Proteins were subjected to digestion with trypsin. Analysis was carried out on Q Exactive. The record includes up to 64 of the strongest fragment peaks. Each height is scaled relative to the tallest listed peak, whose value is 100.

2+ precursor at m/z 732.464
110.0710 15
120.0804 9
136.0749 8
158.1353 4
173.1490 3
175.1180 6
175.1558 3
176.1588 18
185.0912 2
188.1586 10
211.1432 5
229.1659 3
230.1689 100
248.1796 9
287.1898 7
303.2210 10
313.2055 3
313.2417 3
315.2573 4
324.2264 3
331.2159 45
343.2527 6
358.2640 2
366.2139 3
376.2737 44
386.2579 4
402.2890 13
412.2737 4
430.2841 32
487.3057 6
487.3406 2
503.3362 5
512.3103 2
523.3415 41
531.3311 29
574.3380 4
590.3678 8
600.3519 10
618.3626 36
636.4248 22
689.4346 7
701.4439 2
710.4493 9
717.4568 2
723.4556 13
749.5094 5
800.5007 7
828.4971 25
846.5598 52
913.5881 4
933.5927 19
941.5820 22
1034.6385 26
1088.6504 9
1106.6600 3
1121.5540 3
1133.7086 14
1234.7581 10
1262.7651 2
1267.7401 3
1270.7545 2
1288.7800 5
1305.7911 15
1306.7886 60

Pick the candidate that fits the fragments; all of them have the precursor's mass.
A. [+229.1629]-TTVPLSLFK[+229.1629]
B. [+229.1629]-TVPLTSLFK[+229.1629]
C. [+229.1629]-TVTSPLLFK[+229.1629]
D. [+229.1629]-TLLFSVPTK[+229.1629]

Answer: C, [+229.1629]-TVTSPLLFK[+229.1629]. Matched b and y ions: 11 for A, 11 for B, 15 for C and 4 for D.

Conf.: 99%
Peak labels: y1 (376.2737), y2 (523.3415), y3 (636.4248), y4 (749.5094), y5 (846.5598), y6 (933.5927), y7 (1034.6385), y8 (1133.7086), b1 (331.2159), b2 (430.2841), b3 (531.3311), b4 (618.3626), b6 (828.4971), b7 (941.5820), b8 (1088.6504), y1-H2O (358.2640), b2-H2O (412.2737), b4-H2O (600.3519), a1 (303.2210), a2 (402.2890), a3 (503.3362), a4 (590.3678), a6 (800.5007), a7 (913.5881), parent-H2O 2+ (723.4556), internal SP (185.0912), internal PL (211.1432), internal PLL (324.2264), Imm-F (120.0804), whole tag (230.1689)